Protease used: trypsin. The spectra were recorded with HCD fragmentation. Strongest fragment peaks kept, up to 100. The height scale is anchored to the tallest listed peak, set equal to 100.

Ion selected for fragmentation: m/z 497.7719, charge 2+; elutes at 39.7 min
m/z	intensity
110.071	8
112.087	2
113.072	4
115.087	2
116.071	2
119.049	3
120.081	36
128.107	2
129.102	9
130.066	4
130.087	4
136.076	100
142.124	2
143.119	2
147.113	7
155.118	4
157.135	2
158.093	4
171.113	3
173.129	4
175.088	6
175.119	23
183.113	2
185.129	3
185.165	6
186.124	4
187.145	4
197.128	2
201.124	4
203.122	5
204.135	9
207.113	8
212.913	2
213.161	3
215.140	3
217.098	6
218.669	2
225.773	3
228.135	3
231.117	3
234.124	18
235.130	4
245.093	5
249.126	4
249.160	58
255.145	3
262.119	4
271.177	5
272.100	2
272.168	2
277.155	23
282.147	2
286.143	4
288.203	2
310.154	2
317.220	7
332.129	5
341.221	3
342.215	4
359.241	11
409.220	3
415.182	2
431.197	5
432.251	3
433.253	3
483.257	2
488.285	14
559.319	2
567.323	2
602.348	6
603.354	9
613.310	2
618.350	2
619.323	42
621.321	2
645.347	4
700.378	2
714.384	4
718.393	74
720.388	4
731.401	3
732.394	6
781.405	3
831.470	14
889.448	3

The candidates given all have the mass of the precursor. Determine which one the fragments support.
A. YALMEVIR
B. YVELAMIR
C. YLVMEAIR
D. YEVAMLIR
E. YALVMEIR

Option C. Matches (b and y ions) = 3 for A, 5 for B, 8 for C, 4 for D and 3 for E.

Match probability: 0.99
Matched peaks: 175.119 = y1, 288.203 = y2, 359.241 = y3, 488.285 = y4, 619.323 = y5, 718.393 = y6, 831.470 = y7, 277.155 = b2, 158.093 = y1-NH3, 271.177 = y2-NH3, 342.215 = y3-NH3, 700.378 = y6-H2O, 249.160 = a2, 157.135 = int(AI-CO), 185.129 = int(AI), 185.165 = int(LV-CO), 203.122 = int(VM-CO), 213.161 = int(LV), 231.117 = int(VM), 332.129 = int(MEA), 431.197 = int(VMEA), 112.087 = imm R-NH3, 136.076 = imm Y